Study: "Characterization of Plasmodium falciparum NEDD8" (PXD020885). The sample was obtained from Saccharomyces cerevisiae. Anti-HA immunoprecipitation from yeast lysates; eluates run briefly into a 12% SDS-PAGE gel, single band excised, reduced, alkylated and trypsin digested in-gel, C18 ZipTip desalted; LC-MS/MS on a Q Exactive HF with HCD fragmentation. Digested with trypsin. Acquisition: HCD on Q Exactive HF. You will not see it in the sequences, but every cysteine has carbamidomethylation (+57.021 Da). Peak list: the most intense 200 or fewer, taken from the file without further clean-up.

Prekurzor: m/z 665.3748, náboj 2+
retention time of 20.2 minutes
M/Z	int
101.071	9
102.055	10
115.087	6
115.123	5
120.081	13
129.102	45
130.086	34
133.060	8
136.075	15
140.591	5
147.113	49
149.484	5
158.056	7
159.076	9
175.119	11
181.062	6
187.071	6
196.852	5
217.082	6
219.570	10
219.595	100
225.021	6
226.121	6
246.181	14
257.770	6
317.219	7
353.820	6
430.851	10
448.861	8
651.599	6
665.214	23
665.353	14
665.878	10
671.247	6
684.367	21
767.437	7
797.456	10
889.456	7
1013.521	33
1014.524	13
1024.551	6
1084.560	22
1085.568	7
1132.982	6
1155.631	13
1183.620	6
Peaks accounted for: 147.113: y1; 129.102: y1-H2O; 130.086: y1-NH3; 1013.521: b9; 1084.560: b10; 684.367: b6; 246.181: y2; 1014.524: b9+i; 1155.631: a11; 797.456: b7; 102.055: a1; 1085.568: b10+i; 317.219: y3; 1183.620: b11
Top candidate: EVRDAILTDAVK [90%]
PTMs: none | Theoretical neutral mass: 1328.7300 Da | Matched intensity: 45% | Bond coverage: 5 of 11 | Residues the ladder does not order: E1-I6, T8-D9